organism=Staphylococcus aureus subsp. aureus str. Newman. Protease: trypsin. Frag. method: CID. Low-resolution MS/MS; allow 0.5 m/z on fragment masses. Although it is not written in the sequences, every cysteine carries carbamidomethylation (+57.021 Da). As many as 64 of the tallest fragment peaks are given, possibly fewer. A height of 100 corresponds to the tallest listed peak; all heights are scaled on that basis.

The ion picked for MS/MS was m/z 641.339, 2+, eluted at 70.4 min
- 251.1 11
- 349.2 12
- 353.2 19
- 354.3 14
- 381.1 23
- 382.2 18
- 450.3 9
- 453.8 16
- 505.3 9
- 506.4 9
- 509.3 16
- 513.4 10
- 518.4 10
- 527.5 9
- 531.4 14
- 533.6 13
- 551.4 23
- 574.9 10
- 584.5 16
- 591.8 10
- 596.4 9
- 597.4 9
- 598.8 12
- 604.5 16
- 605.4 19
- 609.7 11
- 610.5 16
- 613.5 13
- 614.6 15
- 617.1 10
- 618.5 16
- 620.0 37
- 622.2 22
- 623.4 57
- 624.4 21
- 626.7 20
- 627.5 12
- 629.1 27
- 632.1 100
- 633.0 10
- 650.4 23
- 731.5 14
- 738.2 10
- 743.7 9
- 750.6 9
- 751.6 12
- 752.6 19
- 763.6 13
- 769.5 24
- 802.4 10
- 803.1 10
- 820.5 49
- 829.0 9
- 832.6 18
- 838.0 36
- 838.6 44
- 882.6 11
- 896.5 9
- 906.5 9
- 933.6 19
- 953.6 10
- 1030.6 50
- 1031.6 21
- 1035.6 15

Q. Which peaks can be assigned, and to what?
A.
mz,ion
450.3,y(4)
551.4,y(5)
650.4,y(6)
763.6,y(7)
820.5,y(8)
933.6,y(9)
531.4,y(10)(2+)
349.2,b(3)
731.5,b(7)
832.6,b(8)
632.1,precursor-H2O(2+)

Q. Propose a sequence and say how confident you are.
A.
1) GYQLGIVTSDTK (0.99)

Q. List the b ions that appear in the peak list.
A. b3, b7 and b8.

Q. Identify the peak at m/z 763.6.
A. The peak at m/z 763.6 is assigned to y(7), which represents the last 7 residues (IVTSDTK), charge 1+.

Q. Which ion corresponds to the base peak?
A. Peak m/z 632.1 -> precursor-H2O(2+): the whole peptide after loss of water.

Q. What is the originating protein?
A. Haloacid dehalogenase-like hydrolase (NWMN_0517, A0A0H3K6G3), residues 115 to 126.